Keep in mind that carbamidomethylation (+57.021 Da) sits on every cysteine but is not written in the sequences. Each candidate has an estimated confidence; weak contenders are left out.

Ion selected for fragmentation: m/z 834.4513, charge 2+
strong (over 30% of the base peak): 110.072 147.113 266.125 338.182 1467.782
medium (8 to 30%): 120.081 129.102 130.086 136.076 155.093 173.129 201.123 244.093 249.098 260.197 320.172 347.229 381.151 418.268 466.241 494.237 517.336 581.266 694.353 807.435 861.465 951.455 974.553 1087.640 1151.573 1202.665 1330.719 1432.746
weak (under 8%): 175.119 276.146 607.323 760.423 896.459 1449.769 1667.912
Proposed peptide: TVHQDILTNEVASLK
Posterior probability: 99%
Elemental formula: C72H122N20O25
Calculated monoisotopic mass: 1666.8890 Da
Error: -0.6 ppm
Matched intensity: 86%
Backbone bonds with an ion: 12 of 14
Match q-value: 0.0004
Observed mass: 1666.888 Da
Peak labels:
  147.11 y1
  260.20 y2
  347.23 y3
  418.27 y4
  517.34 y5
  760.42 y7
  861.47 y8
  974.55 y9
  1087.64 y10
  1202.67 y11
  1330.72 y12
  1467.78 y13
  201.12 b2
  338.18 b3
  466.24 b4
  581.27 b5
  694.35 b6
  807.44 b7
  1151.57 b10
  129.10 y1-H2O
  130.09 y1-NH3
  1449.77 y13-H2O
  320.17 b3-H2O
  173.13 a2
  244.09 QD internal
  266.13 HQ internal
  381.15 HQD internal
  494.24 HQDI internal
  110.07 immonium H

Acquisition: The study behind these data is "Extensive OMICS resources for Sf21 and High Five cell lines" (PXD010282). Species listed for the study: Spodoptera frugiperda and Trichoplusia ni. Sample conditions: strain: Sf21; material: cells; extract: tryptic peptides, high pH reversed-phase prefractionated; method: MaxQuant Andromeda peak list, HCD FTMS. The digesting enzyme was trypsin. Fragment m/z values are singly charged equivalents where a charge could be assigned, and as recorded otherwise.